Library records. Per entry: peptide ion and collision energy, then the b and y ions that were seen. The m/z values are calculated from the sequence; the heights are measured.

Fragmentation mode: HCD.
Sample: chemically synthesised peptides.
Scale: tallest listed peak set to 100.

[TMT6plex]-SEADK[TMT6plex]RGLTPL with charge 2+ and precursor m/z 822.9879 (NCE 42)
[
229.155 / 52 = y(2)
317.202 / 26 = b(1)
330.202 / 5 = y(3)
446.245 / 33 = b(2)
495.287 / 4 = b(5)^2
507.337 / 64 = y(7)^2
517.282 / 15 = b(3)
573.338 / 17 = b(6)^2
600.369 / 8 = y(9)^2
601.848 / 11 = b(7)^2
632.309 / 100 = b(4)
658.390 / 10 = b(8)^2
664.890 / 4 = y(10)^2
708.914 / 10 = b(9)^2
989.567 / 5 = b(5)
1013.667 / 62 = y(7)
1128.694 / 4 = y(8)
1199.731 / 10 = y(9)
1416.821 / 4 = b(9)
]

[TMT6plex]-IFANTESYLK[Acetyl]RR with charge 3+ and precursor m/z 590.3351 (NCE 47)
[
175.119 / 85 = y(1)
251.166 / 1 = y(3)^2
307.708 / 4 = y(4)^2
331.220 / 3 = y(2)
343.254 / 100 = b(1)
389.240 / 4 = y(5)^2
432.756 / 16 = y(6)^2
490.323 / 95 = b(2)
497.277 / 2 = y(7)^2
501.326 / 3 = y(3)
547.801 / 1 = y(8)^2
561.360 / 68 = b(3)
604.823 / 2 = y(9)^2
614.410 / 2 = y(4)
640.341 / 3 = y(10)^2
675.403 / 39 = b(4)
713.875 / 3 = y(11)^2
776.450 / 6 = b(5)
777.473 / 3 = y(5)
864.505 / 2 = y(6)
905.493 / 4 = b(6)
992.525 / 2 = b(7)
993.548 / 2 = y(7)
]

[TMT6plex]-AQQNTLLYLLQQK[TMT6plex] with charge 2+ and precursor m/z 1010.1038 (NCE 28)
[
301.207 / 44 = b(1)
376.276 / 59 = y(1)
429.266 / 43 = b(2)
504.334 / 74 = y(2)
557.324 / 37 = b(3)
632.393 / 83 = y(3)
671.367 / 27 = b(4)
745.477 / 72 = y(4)
772.415 / 42 = b(5)
858.561 / 63 = y(5)
885.499 / 60 = b(6)
998.583 / 100 = b(7)
1021.624 / 84 = y(6)
1134.708 / 47 = y(7)
1161.646 / 60 = b(8)
1247.792 / 25 = y(8)
1274.731 / 64 = b(9)
1348.840 / 15 = y(9)
1387.815 / 44 = b(10)
1462.883 / 26 = y(10)
1515.873 / 24 = b(11)
1590.942 / 17 = y(11)
1643.932 / 21 = b(12)
1719.000 / 9 = y(12)
]

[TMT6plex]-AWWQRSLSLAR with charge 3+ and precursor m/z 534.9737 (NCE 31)
[
175.119 / 84 = y(1)
246.156 / 6 = y(2)
301.207 / 13 = b(1)
323.698 / 10 = y(6)^2
359.240 / 7 = y(3)
401.748 / 4 = y(7)^2
446.272 / 31 = y(4)
465.778 / 8 = y(8)^2
479.266 / 31 = b(5)^2
487.287 / 33 = b(2)
522.782 / 9 = b(6)^2
558.817 / 6 = y(9)^2
559.356 / 20 = y(5)
579.325 / 9 = b(7)^2
622.841 / 49 = b(8)^2
646.388 / 57 = y(6)
651.857 / 20 = y(10)^2
673.366 / 30 = b(3)
679.383 / 72 = b(9)^2
714.901 / 100 = b(10)^2
801.424 / 9 = b(4)
1244.674 / 2 = b(8)
]

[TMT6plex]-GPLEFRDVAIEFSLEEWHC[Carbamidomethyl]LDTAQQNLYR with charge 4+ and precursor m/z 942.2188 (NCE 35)
[
175.119 / 22 = y(1)
287.192 / 5 = b(1)
338.182 / 5 = y(2)
451.266 / 5 = y(3)
465.274 / 2 = b(6)^2
522.787 / 10 = b(7)^2
565.309 / 5 = y(4)
572.322 / 2 = b(8)^2
607.840 / 5 = b(9)^2
626.371 / 20 = b(4)
664.382 / 15 = b(10)^2
693.368 / 5 = y(5)
728.904 / 29 = b(11)^2
759.860 / 22 = y(12)^2
773.440 / 5 = b(5)
795.741 / 10 = b(18)^3
802.438 / 17 = b(12)^2
821.426 / 12 = y(6)
845.954 / 32 = b(13)^2
849.084 / 5 = b(19)^3
852.899 / 5 = y(13)^2
892.464 / 15 = y(7)
902.496 / 17 = b(14)^2
925.121 / 12 = b(21)^3
967.017 / 49 = b(15)^2
993.511 / 34 = y(8)
1031.538 / 100 = b(16)^2
1044.568 / 7 = b(7)
1108.538 / 34 = y(9)
1124.578 / 20 = b(17)^2
1221.622 / 39 = y(10)
1381.653 / 56 = y(11)
1518.712 / 12 = y(12)
]

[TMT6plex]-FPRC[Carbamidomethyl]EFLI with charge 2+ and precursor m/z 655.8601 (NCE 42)
[
132.102 / 16 = y(1)
245.186 / 17 = y(2)
377.239 / 95 = b(1)
395.715 / 8 = b(4)^2
460.237 / 100 = b(5)^2
474.291 / 6 = b(2)
533.771 / 33 = b(6)^2
590.313 / 10 = b(7)^2
630.393 / 5 = b(3)
837.429 / 5 = y(6)
919.466 / 13 = b(5)
934.482 / 49 = y(7)
1066.534 / 8 = b(6)
]

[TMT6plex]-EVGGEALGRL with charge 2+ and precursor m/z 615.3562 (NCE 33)
[
359.213 / 67 = b(1)
458.281 / 33 = b(2)
529.346 / 50 = y(5)
549.809 / 100 = b(9)^2
701.367 / 67 = b(5)
772.404 / 100 = b(6)
871.500 / 50 = y(9)
885.488 / 33 = b(7)
]

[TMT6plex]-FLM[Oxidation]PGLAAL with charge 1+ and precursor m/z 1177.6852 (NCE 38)
[
203.139 / 2 = y(2)
377.239 / 90 = b(1)
490.323 / 100 = b(2)
541.334 / 11 = y(6)
637.358 / 20 = b(3)
791.432 / 4 = b(5)
904.516 / 3 = b(6)
975.553 / 2 = b(7)
]

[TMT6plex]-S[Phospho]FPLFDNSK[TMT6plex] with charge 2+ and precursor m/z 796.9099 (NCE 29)
[
376.276 / 25 = y(1)
397.169 / 84 = b(1)
463.308 / 20 = y(2)
525.295 / 11 = y(7)^2
544.237 / 16 = b(2)
577.351 / 96 = y(3)
598.829 / 3 = y(8)^2
692.378 / 36 = y(4)
754.374 / 12 = b(4)
839.446 / 28 = y(5)
901.442 / 9 = b(5)
952.530 / 7 = y(6)
1016.469 / 22 = b(6)
1049.583 / 100 = y(7)
1130.512 / 3 = b(7)
1196.651 / 38 = y(8)
]

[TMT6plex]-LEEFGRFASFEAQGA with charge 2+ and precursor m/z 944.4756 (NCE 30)
[
147.076 / 5 = y(2)
275.135 / 21 = y(3)
343.254 / 33 = b(1)
346.172 / 5 = y(4)
472.297 / 26 = b(2)
475.215 / 5 = y(5)
590.322 / 6 = b(8)^2
601.339 / 25 = b(3)
633.838 / 5 = b(9)^2
707.372 / 8 = b(10)^2
748.408 / 10 = b(4)
771.893 / 71 = b(11)^2
807.412 / 41 = b(12)^2
871.441 / 100 = b(13)^2
899.952 / 42 = b(14)^2
961.530 / 5 = b(6)
1140.543 / 8 = y(11)
1266.668 / 6 = b(9)
1287.612 / 13 = y(12)
1416.654 / 9 = y(13)
1542.779 / 9 = b(11)
1545.697 / 8 = y(14)
1613.816 / 6 = b(12)
]